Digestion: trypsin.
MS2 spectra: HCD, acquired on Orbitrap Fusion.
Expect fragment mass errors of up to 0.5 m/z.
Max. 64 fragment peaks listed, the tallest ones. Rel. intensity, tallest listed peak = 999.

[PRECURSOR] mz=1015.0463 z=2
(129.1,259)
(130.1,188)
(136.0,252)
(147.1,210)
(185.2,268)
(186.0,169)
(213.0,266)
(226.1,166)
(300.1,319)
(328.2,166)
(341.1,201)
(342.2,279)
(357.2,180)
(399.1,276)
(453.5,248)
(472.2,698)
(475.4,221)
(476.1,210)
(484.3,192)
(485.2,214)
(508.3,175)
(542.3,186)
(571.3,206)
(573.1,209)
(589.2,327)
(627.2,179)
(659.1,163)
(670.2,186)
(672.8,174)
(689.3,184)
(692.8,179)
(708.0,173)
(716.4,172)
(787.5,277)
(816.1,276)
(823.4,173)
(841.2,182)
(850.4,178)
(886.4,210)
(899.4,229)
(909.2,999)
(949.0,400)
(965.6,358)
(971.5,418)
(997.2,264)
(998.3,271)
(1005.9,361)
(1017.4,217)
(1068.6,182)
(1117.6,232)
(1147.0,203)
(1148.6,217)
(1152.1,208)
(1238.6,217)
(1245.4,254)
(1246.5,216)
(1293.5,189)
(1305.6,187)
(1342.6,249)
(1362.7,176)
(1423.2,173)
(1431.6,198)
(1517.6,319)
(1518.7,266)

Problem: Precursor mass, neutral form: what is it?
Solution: Taking the proton mass 1.00728 off the m/z and then multiplying by 2 gives 2028.078 Da.

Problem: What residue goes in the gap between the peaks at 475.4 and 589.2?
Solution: The residue mass of asparagine (N) is 114.0, which matches the gap of 113.8.

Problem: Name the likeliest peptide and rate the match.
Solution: VIGELSGKDLDDVVNSGLAK (prob. 99%)

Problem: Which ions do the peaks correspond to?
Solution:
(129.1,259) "y1-H2O"
(130.1,188) "unassigned"
(136.0,252) "unassigned"
(147.1,210) "y1"
(185.2,268) "a2"
(186.0,169) "unassigned"
(213.0,266) "b2"
(226.1,166) "unassigned"
(300.1,319) "unassigned"
(328.2,166) "unassigned"
(341.1,201) "unassigned"
(342.2,279) "unassigned"
(357.2,180) "unassigned"
(399.1,276) "b4"
(453.5,248) "unassigned"
(472.2,698) "unassigned"
(475.4,221) "y5"
(476.1,210) "unassigned"
(484.3,192) "a5"
(485.2,214) "unassigned"
(508.3,175) "unassigned"
(542.3,186) "unassigned"
(571.3,206) "a6 or y6-H2O"
(573.1,209) "unassigned"
(589.2,327) "y6"
(627.2,179) "unassigned"
(659.1,163) "unassigned"
(670.2,186) "y7-H2O"
(672.8,174) "unassigned"
(689.3,184) "unassigned"
(692.8,179) "unassigned"
(708.0,173) "unassigned"
(716.4,172) "unassigned"
(787.5,277) "y8"
(816.1,276) "y16²⁺"
(823.4,173) "unassigned"
(841.2,182) "unassigned"
(850.4,178) "unassigned"
(886.4,210) "unassigned"
(899.4,229) "b9"
(909.2,999) "y18²⁺"
(949.0,400) "unassigned"
(965.6,358) "y19²⁺"
(971.5,418) "unassigned"
(997.2,264) "unassigned"
(998.3,271) "unassigned"
(1005.9,361) "prec-H2O²⁺"
(1017.4,217) "y10"
(1068.6,182) "unassigned"
(1117.6,232) "unassigned"
(1147.0,203) "unassigned"
(1148.6,217) "unassigned"
(1152.1,208) "unassigned"
(1238.6,217) "unassigned"
(1245.4,254) "y12"
(1246.5,216) "y12 isotope"
(1293.5,189) "unassigned"
(1305.6,187) "unassigned"
(1342.6,249) "unassigned"
(1362.7,176) "unassigned"
(1423.2,173) "unassigned"
(1431.6,198) "unassigned"
(1517.6,319) "y15"
(1518.7,266) "y15 isotope"

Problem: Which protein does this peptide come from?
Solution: Large ribosomal subunit protein P2 (XELAEV_18011978mg, A0A974HXZ6), residues 66 to 85; the same sequence is also encoded elsewhere (other genes: 1).

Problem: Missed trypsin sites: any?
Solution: The number of missed sites is 1: after K8.